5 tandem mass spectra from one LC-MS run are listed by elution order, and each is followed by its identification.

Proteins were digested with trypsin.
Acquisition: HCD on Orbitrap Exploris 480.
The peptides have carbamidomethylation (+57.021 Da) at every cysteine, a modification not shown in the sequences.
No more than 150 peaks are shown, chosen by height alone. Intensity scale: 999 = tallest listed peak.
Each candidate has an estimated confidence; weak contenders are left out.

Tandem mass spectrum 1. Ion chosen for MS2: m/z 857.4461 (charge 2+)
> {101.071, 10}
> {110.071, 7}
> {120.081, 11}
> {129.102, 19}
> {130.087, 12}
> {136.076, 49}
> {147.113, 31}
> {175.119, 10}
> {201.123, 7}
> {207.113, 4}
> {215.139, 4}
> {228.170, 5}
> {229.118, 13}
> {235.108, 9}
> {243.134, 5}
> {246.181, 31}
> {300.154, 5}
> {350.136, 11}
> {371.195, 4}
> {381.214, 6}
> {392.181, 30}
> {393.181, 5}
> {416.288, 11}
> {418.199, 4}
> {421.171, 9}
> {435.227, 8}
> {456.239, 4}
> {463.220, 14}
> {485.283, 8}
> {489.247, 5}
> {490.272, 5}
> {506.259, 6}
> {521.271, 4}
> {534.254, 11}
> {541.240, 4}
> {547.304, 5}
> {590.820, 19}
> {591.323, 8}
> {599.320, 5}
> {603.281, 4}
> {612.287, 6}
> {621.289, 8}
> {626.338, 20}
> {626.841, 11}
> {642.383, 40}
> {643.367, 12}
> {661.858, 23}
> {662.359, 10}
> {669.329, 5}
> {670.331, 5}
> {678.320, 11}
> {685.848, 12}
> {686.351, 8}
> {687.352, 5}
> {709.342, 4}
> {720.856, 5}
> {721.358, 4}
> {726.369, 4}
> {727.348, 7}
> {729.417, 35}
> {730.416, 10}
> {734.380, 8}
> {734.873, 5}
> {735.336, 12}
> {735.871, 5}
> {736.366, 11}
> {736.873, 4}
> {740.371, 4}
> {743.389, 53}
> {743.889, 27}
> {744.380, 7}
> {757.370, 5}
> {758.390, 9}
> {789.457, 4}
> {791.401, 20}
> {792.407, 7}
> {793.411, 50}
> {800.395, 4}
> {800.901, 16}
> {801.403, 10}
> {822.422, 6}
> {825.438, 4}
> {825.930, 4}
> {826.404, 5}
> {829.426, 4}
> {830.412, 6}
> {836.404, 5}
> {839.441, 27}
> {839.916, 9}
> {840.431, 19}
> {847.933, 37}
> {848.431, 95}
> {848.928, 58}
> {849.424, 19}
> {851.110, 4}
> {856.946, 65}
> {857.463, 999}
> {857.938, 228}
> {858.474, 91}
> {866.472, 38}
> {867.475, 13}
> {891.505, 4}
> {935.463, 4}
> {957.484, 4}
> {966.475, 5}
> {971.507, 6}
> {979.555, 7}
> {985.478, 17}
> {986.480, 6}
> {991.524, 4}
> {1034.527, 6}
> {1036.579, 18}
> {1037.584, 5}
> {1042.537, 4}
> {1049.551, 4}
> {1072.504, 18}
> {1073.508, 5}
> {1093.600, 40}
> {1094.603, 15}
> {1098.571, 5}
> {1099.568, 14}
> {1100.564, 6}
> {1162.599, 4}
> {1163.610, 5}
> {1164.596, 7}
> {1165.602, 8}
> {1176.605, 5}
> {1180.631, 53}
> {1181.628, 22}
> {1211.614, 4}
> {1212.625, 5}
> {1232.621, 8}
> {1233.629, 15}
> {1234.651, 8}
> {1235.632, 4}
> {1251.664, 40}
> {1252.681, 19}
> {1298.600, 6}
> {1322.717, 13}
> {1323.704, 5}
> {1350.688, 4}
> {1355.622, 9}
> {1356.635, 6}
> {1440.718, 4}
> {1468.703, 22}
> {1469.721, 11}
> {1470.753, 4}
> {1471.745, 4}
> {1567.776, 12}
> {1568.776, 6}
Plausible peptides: {"LDYAASGGIHSPEGIVK": 0.99}
Elemental formula: C76H120N20O25 | Monoisotopic mass: 1712.8733 Da | Share of listed intensity explained: 32% | Order not fixed by the main ion series: P12-E13
Annotated peaks: 147.113 is y1 | 246.181 is y2 | 416.288 is y4 | 642.383 is y6 | 729.417 is y7 | 866.472 is y8 | 979.555 is y9 | 1036.579 is y10 | 1093.600 is y11 | 547.304 is y11 2+ | 1180.631 is y12 | 590.820 is y12 2+ | 1251.664 is y13 | 626.338 is y13 2+ | 1322.717 is y14 | 661.858 is y14 2+ | 743.389 is y15 2+ | 800.901 is y16 2+ | 229.118 is b2 | 392.181 is b3 | 463.220 is b4 | 534.254 is b5 | 621.289 is b6 | 735.336 is b8 | 985.478 is b10 | 1072.504 is b11 | 1298.600 is b13 | 1355.622 is b14 | 1468.703 is b15 | 1567.776 is b16 | 129.102 is y1-H2O | 130.087 is y1-NH3 | 228.170 is y2-H2O | 1163.610 is y12-NH3 | 1234.651 is y13-NH3 | 734.380 is y15-H2O 2+ | 603.281 is b6-H2O | 830.412 is b9-H2O | 201.123 is a2 | 435.227 is a4 | 506.259 is a5 | 957.484 is a10 | 1440.718 is a15 | 207.113 is YA-CO internal | 235.108 is YA internal | 300.154 is EGI internal | 350.136 is DYA internal | 421.171 is DYAA internal | 110.071 is immonium H | 136.076 is immonium Y | 393.181 is b3 isotope | 591.323 is y12 2+ isotope | 626.841 is y13 2+ isotope | 662.359 is y14 2+ isotope | 730.416 is y7 isotope | 743.889 is y15 2+ isotope | 801.403 is y16 2+ isotope | 867.475 is y8 isotope | 986.480 is b10 isotope | 1037.584 is y10 isotope | 1073.508 is b11 isotope | 1094.603 is y11 isotope | 1181.628 is y12 isotope | 1356.635 is b14 isotope | 1568.776 is b16 isotope

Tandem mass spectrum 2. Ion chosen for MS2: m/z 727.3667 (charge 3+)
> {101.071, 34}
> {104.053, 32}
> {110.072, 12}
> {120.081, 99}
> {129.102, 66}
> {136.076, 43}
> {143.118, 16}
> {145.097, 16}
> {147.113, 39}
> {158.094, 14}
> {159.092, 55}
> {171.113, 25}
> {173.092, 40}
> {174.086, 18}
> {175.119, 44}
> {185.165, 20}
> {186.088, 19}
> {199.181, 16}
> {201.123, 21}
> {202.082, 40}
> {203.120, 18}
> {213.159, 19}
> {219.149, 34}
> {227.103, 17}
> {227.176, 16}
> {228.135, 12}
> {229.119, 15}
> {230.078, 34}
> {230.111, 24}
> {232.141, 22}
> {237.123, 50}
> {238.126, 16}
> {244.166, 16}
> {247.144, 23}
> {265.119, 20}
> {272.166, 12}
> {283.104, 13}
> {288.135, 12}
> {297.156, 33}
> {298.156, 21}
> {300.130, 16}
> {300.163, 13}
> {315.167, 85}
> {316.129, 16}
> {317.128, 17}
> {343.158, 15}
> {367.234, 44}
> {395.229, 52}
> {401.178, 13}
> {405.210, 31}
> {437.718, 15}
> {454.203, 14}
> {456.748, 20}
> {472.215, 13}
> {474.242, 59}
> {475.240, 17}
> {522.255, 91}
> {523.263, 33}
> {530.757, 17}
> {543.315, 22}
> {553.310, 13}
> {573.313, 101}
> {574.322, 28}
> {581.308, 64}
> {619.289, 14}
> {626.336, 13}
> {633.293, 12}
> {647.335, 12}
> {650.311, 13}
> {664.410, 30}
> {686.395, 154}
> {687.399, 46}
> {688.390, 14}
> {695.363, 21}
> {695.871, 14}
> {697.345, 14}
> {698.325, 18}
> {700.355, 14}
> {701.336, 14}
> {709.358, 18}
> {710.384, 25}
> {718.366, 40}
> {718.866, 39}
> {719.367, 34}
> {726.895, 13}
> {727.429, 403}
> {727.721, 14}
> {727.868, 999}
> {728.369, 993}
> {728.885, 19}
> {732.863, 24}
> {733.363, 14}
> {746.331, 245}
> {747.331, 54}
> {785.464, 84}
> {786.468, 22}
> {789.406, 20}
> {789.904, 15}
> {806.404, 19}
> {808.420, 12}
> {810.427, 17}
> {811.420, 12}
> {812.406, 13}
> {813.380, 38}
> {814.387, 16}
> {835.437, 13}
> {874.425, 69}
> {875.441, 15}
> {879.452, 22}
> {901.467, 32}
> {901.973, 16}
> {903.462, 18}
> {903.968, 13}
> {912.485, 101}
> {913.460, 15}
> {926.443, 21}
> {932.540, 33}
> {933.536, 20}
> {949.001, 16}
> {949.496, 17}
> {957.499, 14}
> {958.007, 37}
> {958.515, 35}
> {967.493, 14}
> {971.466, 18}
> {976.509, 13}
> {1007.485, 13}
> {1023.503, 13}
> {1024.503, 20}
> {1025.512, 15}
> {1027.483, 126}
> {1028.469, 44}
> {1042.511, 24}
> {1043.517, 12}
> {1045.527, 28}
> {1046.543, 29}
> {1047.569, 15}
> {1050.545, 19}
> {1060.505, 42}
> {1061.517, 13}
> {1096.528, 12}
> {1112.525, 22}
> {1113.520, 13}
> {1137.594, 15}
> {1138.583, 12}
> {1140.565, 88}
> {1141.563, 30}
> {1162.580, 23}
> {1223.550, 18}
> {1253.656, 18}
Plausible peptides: {"NGQTAFVNSNTNFVLVNQGR": 0.99}
Elemental formula: C93H146N30O31 | Monoisotopic mass: 2179.0770 Da | Share of listed intensity explained: 12% | Order not fixed by the main ion series: N1-Q3, V7-N12, N17-Q18
Annotated peaks: 175.119 is y1 | 232.141 is y2 | 474.242 is y4 | 573.313 is y5 | 686.395 is y6 | 785.464 is y7 | 932.540 is y8 | 300.130 is b3 | 401.178 is b4 | 472.215 is b5 | 619.289 is b6 | 158.094 is y1-NH3 | 283.104 is b3-NH3 | 454.203 is b5-H2O | 701.336 is b7-NH3 | 101.071 is immonium Q | 120.081 is immonium F | 687.399 is y6 isotope | 786.468 is y7 isotope | 933.536 is y8 isotope

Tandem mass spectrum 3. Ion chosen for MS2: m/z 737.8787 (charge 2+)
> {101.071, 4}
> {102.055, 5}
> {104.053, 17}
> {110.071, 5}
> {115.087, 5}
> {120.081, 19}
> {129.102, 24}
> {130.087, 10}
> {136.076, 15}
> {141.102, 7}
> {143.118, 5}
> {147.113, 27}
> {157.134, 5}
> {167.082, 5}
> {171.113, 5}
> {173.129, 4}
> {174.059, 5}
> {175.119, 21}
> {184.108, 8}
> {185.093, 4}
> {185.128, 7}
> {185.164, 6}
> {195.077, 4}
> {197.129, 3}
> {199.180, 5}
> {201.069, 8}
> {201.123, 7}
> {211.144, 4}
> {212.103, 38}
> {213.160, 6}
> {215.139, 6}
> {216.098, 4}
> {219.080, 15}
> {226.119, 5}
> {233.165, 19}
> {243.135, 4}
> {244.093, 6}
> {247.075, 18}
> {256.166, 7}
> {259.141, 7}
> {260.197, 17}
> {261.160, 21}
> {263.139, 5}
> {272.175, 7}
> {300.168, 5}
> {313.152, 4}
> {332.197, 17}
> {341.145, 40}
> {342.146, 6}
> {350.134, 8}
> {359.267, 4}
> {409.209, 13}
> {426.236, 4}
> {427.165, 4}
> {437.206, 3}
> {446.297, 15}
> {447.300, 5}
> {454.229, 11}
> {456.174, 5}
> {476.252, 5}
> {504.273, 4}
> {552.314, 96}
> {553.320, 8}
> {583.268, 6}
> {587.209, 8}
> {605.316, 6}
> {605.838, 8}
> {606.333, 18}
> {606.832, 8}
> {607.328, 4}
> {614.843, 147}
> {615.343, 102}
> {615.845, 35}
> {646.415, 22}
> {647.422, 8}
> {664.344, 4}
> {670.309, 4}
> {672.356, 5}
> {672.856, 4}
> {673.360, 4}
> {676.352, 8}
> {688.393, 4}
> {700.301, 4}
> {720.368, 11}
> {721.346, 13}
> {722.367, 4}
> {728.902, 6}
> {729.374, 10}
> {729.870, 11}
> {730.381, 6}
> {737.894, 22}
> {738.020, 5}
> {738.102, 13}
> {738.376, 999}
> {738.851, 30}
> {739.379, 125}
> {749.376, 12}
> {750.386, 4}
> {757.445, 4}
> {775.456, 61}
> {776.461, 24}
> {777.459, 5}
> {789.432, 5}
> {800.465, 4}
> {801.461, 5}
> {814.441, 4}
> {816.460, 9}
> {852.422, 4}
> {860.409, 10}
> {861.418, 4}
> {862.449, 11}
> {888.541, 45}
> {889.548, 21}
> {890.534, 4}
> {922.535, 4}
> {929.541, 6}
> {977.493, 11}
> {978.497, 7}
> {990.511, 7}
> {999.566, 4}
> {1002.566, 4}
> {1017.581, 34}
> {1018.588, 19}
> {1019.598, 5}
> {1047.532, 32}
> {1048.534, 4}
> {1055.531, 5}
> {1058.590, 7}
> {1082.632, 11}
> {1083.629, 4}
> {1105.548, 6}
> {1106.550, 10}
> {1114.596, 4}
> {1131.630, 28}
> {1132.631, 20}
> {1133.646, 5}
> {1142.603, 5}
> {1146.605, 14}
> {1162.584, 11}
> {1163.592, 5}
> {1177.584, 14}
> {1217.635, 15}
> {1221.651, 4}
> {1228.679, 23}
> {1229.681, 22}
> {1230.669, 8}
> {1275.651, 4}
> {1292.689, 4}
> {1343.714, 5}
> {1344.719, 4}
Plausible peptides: {"MDPNEIESISVLK": 0.99}
Elemental formula: C63H107N15O23S | Monoisotopic mass: 1473.7385 Da | Share of listed intensity explained: 34% | Order not fixed by the main ion series: S8-I9
Annotated peaks: 147.113 is y1 | 260.197 is y2 | 359.267 is y3 | 446.297 is y4 | 646.415 is y6 | 775.456 is y7 | 888.541 is y8 | 1017.581 is y9 | 1131.630 is y10 | 1228.679 is y11 | 614.843 is y11 2+ | 1343.714 is y12 | 672.356 is y12 2+ | 247.075 is b2 | 587.209 is b5 | 700.301 is b6 | 129.102 is y1-H2O | 130.087 is y1-NH3 | 757.445 is y7-H2O | 999.566 is y9-H2O | 1114.596 is y10-NH3 | 605.838 is y11-H2O 2+ | 606.333 is y11-NH3 2+ | 219.080 is a2 | 173.129 is SI-CO internal | 184.108 is PN-CO internal | 185.164 is VL-CO internal | 201.123 is SI internal | 212.103 is PN internal | 213.160 is VL internal | 215.139 is EI-CO internal | 216.098 is NE-CO internal | 243.135 is EI internal | 244.093 is NE internal | 341.145 is PNE internal | 454.229 is PNEI internal | 456.174 is DPNE internal | 670.309 is PNEIES internal | 102.055 is immonium E | 104.053 is immonium M | 342.146 is PNE internal isotope | 447.300 is y4 isotope | 606.832 is y11-NH3 2+ isotope | 615.343 is y11 2+ isotope | 615.845 is y11 2+ 2nd isotope | 647.422 is y6 isotope | 672.856 is y12 2+ isotope | 673.360 is y12 2+ 2nd isotope | 776.461 is y7 isotope | 777.459 is y7 2nd isotope | 889.548 is y8 isotope | 1018.588 is y9 isotope | 1019.598 is y9 2nd isotope | 1132.631 is y10 isotope | 1229.681 is y11 isotope | 1344.719 is y12 isotope

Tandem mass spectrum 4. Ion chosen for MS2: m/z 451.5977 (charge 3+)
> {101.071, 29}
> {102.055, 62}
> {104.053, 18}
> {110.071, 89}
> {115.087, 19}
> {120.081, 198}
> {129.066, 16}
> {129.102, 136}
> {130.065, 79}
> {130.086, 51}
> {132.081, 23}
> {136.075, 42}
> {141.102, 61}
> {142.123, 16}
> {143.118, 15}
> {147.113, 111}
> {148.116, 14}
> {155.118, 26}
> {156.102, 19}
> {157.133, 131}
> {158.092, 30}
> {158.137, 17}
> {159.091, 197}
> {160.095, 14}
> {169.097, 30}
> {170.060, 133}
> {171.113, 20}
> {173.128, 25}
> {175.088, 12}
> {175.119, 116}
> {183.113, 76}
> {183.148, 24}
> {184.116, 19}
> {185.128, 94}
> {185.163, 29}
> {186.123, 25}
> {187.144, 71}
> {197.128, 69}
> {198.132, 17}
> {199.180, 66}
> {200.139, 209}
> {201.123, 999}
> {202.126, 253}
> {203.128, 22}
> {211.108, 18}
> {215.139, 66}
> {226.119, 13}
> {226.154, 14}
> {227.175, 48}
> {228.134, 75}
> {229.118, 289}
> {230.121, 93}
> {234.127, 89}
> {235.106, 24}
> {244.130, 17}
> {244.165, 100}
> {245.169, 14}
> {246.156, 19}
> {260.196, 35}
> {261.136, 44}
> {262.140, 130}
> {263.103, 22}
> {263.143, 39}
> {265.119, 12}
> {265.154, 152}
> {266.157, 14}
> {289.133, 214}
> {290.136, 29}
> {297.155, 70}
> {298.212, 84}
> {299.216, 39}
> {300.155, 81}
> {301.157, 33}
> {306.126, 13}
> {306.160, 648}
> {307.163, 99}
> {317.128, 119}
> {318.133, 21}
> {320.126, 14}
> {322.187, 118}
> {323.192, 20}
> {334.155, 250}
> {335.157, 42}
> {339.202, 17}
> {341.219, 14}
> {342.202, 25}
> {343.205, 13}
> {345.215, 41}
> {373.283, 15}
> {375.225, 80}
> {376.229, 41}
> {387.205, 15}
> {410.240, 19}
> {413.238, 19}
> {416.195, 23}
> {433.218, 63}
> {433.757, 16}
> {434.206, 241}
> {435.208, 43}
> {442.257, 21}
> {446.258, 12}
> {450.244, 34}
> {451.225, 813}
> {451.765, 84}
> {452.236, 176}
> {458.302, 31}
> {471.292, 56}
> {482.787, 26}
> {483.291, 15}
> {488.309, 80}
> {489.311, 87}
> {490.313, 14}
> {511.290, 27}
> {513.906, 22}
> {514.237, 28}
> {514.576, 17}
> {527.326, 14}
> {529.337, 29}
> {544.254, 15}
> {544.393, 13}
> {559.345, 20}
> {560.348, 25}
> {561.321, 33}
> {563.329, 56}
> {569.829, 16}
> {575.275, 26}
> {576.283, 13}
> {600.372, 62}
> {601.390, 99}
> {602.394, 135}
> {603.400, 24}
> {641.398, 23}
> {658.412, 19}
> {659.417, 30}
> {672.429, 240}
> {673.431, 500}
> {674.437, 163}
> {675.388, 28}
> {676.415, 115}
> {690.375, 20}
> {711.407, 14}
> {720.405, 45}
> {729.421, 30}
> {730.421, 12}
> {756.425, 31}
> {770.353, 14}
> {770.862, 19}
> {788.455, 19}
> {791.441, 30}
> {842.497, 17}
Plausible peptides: {"ITPAQLEAAITPK": 0.90}
Elemental formula: C61H105N15O19 | Monoisotopic mass: 1351.7711 Da | Share of listed intensity explained: 10% | Order not fixed by the main ion series: I1-T2, P3-Q5
Annotated peaks: 147.113 is y1 | 244.165 is y2 | 345.215 is y3 | 458.302 is y4 | 529.337 is y5 | 600.372 is y6 | 729.421 is y7 | 842.497 is y8 | 569.829 is y11 2+ | 215.139 is b2 | 511.290 is b5 | 129.102 is y1-H2O | 130.086 is y1-NH3 | 226.154 is y2-H2O | 711.407 is y7-H2O | 413.238 is y8-NH3 2+ | 561.321 is y11-NH3 2+ | 197.128 is b2-H2O | 187.144 is a2 | 483.291 is a5 | 101.071 is immonium Q | 102.055 is immonium E | 148.116 is y1 isotope | 198.132 is b2-H2O isotope | 245.169 is y2 isotope | 730.421 is y7 isotope

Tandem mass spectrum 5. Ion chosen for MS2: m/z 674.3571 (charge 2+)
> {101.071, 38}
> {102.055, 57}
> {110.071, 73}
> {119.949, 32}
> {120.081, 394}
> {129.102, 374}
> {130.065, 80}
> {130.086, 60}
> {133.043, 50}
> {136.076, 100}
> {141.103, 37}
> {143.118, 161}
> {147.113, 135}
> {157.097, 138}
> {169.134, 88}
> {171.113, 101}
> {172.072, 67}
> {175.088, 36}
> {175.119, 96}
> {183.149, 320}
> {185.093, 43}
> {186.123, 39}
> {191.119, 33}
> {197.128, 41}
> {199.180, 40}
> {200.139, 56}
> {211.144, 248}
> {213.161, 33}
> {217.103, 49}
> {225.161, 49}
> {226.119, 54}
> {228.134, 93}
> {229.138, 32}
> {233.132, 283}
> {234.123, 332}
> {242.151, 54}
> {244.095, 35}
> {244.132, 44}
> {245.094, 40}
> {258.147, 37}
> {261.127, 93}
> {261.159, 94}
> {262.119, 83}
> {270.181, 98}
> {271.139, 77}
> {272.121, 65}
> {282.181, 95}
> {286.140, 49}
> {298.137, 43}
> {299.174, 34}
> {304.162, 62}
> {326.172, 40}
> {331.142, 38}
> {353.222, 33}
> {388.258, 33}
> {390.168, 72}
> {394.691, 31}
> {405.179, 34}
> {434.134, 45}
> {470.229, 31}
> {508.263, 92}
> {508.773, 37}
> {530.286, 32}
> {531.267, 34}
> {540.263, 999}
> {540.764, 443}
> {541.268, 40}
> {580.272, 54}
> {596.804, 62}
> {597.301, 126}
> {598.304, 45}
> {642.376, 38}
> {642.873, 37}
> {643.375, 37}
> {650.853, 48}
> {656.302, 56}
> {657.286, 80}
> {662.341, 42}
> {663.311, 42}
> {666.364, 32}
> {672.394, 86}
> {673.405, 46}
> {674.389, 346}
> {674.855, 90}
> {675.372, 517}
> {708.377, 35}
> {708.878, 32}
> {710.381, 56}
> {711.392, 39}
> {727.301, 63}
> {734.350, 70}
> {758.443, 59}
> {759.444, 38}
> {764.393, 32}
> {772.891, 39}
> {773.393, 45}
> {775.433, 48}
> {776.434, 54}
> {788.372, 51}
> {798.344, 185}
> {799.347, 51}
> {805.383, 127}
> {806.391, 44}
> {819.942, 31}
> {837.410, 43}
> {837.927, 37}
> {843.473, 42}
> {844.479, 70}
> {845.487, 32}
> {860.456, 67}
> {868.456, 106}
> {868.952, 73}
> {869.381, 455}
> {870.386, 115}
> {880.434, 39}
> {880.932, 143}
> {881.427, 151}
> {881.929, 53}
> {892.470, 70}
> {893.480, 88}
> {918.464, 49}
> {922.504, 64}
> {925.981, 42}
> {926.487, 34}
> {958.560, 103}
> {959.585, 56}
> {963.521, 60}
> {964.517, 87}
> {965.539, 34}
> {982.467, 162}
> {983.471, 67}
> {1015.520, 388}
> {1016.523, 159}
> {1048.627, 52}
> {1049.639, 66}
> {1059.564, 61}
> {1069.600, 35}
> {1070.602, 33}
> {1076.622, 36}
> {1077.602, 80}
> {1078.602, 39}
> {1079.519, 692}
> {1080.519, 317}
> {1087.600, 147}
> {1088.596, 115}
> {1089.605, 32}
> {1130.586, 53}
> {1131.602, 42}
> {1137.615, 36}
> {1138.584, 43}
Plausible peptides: {"M[Oxidation]IESIQELLQK": 0.90}
Elemental formula: C58H102N14O20S | Monoisotopic mass: 1346.7116 Da | Share of listed intensity explained: 13% | Order not fixed by the main ion series: M1-I2, S4-I5, Q6-L8, L9-Q10
Annotated peaks: 147.113 is y1 | 388.258 is y3 | 758.443 is y6 | 958.560 is y8 | 1087.600 is y9 | 261.127 is b2 | 390.168 is b3 | 129.102 is y1-H2O | 130.086 is y1-NH3 | 258.147 is y2-NH3 | 1069.600 is y9-H2O | 197.128 is b2-CH4SO | 326.172 is b3-CH4SO | 1137.615 is b10-CH4SO | 233.132 is a2 | 101.071 is immonium Q | 102.055 is immonium E | 759.444 is y6 isotope | 1070.602 is y9-H2O isotope | 1088.596 is y9 isotope | 1089.605 is y9 2nd isotope
Another precursor seems to contribute: GVIPLAAM[Oxidation]FEER/2 at m/z 674.85, with 157.097 is b2 | 175.119 is y1 | 270.181 is b3 | 304.162 is y2 | 580.272 is y4 | 798.344 is y6 | 869.381 is y7 | 982.467 is y8 | 1079.519 is y9